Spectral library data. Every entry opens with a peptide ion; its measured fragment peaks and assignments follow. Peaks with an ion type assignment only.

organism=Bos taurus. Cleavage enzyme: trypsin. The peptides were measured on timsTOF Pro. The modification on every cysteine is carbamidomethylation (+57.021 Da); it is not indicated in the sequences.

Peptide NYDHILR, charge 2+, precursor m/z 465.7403
	250.113;6 (a2)
	253.089;6 (internal DH)
	261.088;9 (b2-NH3)
	288.202;25 (y2)
	376.112;5 (b3-NH3)
	401.284;37 (y3)
	538.342;100 (y4)
	636.343;6 (y5-NH3)
	653.371;88 (y5)
	798.414;33 (y6-H2O)
	816.428;11 (y6)
Reliability: very high, 99%

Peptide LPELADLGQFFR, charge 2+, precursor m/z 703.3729
	340.179;52 (b3)
	453.266;33 (b4)
	468.230;28 (y8-H2O²⁺)
	580.283;16 (y4-NH3)
	639.324;22 (b6)
	646.823;35 (y11²⁺)
	654.331;100 (y5)
	694.858;19 (precursor-NH3²⁺)
	767.413;41 (y6)
	882.438;91 (y7)
	953.474;73 (y8)
	1195.597;34 (y10)
Reliability: very high, 99%

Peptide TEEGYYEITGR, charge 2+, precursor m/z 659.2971
	316.110;5 (internal EEG)
	333.186;23 (y3)
	360.135;9 (b3)
	417.156;9 (b4)
	446.268;29 (y4)
	575.309;56 (y5)
	650.285;5 (precursor-H2O²⁺)
	725.268;4 (b6-H2O)
	738.371;95 (y6)
	883.423;2 (y7-H2O)
	901.437;21 (y7)
	958.452;100 (y8)
	1069.486;10 (y9-H2O)
	1087.494;85 (y9)
Reliability: very high, 99%

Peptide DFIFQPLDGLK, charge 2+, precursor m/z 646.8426
	235.108;11 (a2)
	263.103;31 (b2)
	317.222;4 (y3)
	376.181;30 (b3)
	389.216;5 (internal IFQ)
	432.236;4 (y4)
	545.319;13 (y5)
	624.370;5 (y6-H2O)
	642.378;100 (y6)
	752.411;64 (y7-H2O)
	770.433;28 (y7)
	917.499;98 (y8)
	1030.578;29 (y9)
Reliability: very high, 99%

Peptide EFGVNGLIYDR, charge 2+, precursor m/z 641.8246
	259.108;4 (b2-H2O)
	316.132;7 (b3-H2O)
	453.201;3 (y3)
	566.289;21 (y4)
	586.256;13 (b6-H2O)
	679.377;5 (y5)
	736.411;5 (y6)
	832.447;3 (y7-H2O)
	833.413;4 (y7-NH3)
	850.441;100 (y7)
	949.501;11 (y8)
	1006.526;30 (y9)
Reliability: very high, 99%